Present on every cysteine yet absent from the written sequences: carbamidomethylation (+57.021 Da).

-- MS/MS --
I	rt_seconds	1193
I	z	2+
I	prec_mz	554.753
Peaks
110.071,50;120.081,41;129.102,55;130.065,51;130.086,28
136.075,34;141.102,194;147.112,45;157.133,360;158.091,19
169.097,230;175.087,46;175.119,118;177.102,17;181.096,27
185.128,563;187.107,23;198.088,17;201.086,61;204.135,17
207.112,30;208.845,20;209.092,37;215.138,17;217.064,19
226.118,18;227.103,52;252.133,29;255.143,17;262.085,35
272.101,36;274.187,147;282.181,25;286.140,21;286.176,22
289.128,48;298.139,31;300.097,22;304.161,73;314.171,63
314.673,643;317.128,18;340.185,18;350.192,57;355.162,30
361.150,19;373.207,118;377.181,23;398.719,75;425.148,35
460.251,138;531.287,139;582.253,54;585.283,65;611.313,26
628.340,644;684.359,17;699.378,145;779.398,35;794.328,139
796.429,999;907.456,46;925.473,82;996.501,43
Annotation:
* 373.207 = y3
* 585.283 = y5
* 129.102 = y1-18
* 147.112 = y1
* 425.148 = b3
* 262.085 = b2
* 136.075 = imm(Y)
* 130.086 = y1-17
* 361.150 = b3-64
* 684.359 = y6
* 198.088 = b2-64
First choice: M[Oxidation]NYVPDPEK, probability 90%
Formula: C48H73N11O17S | Monoisotopic mass: 1107.4907 Da | Backbone bonds with an ion: 5 of 8 | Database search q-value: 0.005 | Stretches of unproven order: M1-N2, P5-D6, P7-E8

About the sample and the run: Protease for the digest: trypsin. Spectra from Q Exactive, fragmentation method HCD.